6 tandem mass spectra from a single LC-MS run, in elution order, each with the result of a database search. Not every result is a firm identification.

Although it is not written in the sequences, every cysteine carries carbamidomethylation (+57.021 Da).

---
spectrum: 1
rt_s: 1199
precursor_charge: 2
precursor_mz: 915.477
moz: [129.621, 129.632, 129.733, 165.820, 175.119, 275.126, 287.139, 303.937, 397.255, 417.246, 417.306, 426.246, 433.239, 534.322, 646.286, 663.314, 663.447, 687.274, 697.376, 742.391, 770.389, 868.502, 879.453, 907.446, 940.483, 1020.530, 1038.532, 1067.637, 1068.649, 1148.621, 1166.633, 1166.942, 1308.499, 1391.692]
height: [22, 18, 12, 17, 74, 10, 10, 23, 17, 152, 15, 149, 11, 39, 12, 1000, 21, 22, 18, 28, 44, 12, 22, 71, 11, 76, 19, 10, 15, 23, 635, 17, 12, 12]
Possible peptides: no confident match

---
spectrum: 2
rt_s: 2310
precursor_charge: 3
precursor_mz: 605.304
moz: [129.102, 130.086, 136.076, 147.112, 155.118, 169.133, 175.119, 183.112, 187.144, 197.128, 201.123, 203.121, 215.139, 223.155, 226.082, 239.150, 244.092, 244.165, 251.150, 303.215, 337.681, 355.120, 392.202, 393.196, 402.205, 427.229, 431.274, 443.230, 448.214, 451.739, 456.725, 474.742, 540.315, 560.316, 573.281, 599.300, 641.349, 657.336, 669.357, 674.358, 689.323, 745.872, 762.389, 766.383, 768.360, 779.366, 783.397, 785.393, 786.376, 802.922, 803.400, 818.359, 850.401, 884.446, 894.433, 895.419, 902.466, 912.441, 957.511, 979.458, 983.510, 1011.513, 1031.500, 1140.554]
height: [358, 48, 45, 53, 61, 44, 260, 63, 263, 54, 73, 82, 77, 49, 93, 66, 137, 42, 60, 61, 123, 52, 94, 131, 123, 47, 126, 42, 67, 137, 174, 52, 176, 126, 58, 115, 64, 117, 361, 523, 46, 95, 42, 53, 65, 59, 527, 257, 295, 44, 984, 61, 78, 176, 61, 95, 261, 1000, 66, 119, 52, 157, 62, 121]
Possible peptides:
1. [Acetyl]-VRELENEVENEQKR 0.75
2. something else 0.25
Interpreted peaks:
912.44: b7
803.40: y6
783.40: b6
674.36: y5
669.36: b5
786.38: y6-17
902.47: y7
175.12: y1
785.39: y6-18
540.32: b4
884.45: a7
456.73: b7(2+)
1011.51: b8
244.09: int EN
451.74: y7(2+)
393.20: y6-18(2+)
560.32: y4
431.27: y3
337.68: y5(2+)
402.21: y6(2+)
1140.55: b9
657.34: y5-17
599.30: precursor-18(3+)
895.42: b7-17
392.20: b6(2+)
226.08: int EN-18
448.21: b7-17(2+)
1031.50: y8
894.43: b7-18
303.22: y2
573.28: y9(2+)
766.38: b6-17
983.51: a8
427.23: b3
443.23: y7-17(2+)

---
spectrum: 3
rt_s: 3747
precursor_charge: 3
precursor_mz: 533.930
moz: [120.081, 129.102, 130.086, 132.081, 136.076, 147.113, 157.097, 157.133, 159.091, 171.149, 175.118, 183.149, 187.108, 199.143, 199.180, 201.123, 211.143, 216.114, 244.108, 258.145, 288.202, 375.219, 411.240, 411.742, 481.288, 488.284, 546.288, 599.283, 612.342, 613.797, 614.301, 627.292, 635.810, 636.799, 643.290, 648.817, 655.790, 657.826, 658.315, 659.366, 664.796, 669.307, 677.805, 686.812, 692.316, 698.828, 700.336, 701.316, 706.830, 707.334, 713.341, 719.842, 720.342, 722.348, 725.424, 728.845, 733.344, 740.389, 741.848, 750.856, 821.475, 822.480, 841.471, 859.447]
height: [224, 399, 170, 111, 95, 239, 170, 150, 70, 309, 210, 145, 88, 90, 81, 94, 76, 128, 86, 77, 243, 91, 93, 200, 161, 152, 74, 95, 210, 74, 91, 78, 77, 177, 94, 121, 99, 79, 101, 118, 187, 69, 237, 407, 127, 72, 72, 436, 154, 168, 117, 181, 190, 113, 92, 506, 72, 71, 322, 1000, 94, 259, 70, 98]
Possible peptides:
1. VGEATETALTTLVEK + a calcium ion in place of two protons (+37.947 Da) (site open) 0.40
2. something else 0.60
Interpreted peaks:
750.86: y14(2+)
129.10: a2
741.85: y14-18(2+)
147.11: y1
157.10: b2
130.09: y1-17
488.28: y9(2+)
648.82: y12-18(2+)
713.34: y13-18(2+)
722.35: y13(2+)
614.30: y11-17(2+) 13C
375.22: y3
657.83: y12(2+)
258.15: a3
613.80: y11-17(2+)

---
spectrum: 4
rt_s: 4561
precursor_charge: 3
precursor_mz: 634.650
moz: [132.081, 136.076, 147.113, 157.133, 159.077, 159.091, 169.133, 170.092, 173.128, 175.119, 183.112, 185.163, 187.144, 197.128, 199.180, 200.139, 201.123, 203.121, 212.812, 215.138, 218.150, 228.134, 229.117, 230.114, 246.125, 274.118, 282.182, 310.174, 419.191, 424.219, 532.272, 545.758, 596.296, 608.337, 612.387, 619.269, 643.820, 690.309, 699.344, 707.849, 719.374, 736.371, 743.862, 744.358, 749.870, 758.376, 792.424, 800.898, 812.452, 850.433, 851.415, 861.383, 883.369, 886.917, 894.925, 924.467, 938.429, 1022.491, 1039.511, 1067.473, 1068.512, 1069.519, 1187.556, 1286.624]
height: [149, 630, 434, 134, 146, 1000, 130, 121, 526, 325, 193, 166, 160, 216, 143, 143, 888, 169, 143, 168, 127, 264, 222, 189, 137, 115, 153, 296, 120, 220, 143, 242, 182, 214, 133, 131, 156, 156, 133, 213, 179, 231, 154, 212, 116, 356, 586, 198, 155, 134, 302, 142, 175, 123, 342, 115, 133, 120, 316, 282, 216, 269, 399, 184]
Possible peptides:
1. LSWTQVSNEVQALNYK plus a sodium ion in place of a proton (+21.982 Da), site not determined 0.90
Interpreted peaks:
159.09: imm W
201.12: b2
136.08: imm Y
173.13: a2
147.11: y1
1187.56: y10
758.38: y13(2+)
894.93: y15(2+)
851.42: y14(2+)
310.17: y2
1067.47: b9
228.13: int QV
424.22: y3
608.34: y5
707.85: y12(2+)
183.11: b2-18
230.11: int TQ
1286.62: y11
719.37: y6-17
643.82: y11(2+)
200.14: int QV-28
246.13: int SW-28
699.34: y12-17(2+)
749.87: y13-17(2+)
274.12: int SW

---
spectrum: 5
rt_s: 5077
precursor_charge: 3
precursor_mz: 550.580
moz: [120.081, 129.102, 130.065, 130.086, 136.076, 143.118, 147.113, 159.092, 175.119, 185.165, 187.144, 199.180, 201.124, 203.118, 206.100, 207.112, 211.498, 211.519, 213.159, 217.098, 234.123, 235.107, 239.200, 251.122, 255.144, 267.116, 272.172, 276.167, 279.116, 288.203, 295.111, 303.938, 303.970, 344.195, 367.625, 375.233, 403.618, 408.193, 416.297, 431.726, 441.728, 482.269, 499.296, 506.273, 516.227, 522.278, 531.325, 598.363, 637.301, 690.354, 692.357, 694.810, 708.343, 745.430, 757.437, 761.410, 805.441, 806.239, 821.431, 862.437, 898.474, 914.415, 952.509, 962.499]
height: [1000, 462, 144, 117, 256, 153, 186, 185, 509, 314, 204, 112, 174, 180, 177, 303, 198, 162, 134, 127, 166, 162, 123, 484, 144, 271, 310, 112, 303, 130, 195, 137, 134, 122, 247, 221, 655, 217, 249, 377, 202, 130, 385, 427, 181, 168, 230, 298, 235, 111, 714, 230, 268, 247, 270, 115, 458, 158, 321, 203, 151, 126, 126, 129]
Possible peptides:
1. NFDFEDVFVNIPR + a calcium ion in place of two protons (+37.947 Da) (site open) 0.90
Interpreted peaks:
120.08: imm F
175.12: y1
499.30: y4
272.17: y2
598.36: y5
745.43: y6
637.30: y10(2+)
694.81: y11(2+)
234.12: a2
806.24: b6
255.14: y2-17
482.27: y4-17

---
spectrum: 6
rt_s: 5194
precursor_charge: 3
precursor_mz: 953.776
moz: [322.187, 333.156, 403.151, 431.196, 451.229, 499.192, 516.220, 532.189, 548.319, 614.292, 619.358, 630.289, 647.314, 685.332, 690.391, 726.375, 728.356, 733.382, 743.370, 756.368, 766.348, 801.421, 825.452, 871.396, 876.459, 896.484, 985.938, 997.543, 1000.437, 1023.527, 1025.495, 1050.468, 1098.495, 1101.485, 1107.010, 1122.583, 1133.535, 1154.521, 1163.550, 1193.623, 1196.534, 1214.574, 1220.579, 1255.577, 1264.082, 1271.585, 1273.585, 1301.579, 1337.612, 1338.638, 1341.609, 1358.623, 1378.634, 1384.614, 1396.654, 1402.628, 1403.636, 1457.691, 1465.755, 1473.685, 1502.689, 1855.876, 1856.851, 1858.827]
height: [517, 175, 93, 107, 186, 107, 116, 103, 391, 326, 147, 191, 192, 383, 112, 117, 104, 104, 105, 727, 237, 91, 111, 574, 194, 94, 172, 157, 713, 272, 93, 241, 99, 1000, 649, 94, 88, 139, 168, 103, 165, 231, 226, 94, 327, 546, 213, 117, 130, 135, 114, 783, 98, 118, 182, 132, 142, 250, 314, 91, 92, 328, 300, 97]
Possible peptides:
1. ANFSNILENEFTVSGLTEDAAYEFR, carrying a sodium ion in place of a proton (+21.982 Da) at an undetermined site 0.90
Interpreted peaks:
1101.49: y9
1358.62: y12
756.37: y6
1000.44: y8
1107.01: y19(2+)
871.40: y7
1271.59: y11
322.19: y2
685.33: y5
1264.08: y22(2+)
614.29: y4
1856.85: y16
1457.69: y13
1050.47: y18(2+)
1214.57: y10
1220.58: y21(2+)
1273.59: a11
647.31: b6
630.29: b6-17
451.23: y3
333.16: b3
985.94: y17(2+)
1163.55: y20(2+)
1403.64: b12 13C
1154.52: b10
1402.63: b12
1337.61: y23(2+)
1384.61: b12-18
1301.58: b11
516.22: b5-18
1341.61: y12-17
743.37: b7-17
1098.50: y19-17(2+)
1255.58: y22-17(2+)

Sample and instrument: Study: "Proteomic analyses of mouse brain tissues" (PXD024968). Sample from Mus musculus. Tissue proteins run briefly into an SDS-PAGE gel, single band excised, trypsin digested; label-free shotgun LC-MS/MS on a Q Exactive HF; Mascot search against mouse SwissProt. Cleaved with trypsin. Spectra were recorded on Q Exactive HF using HCD fragmentation.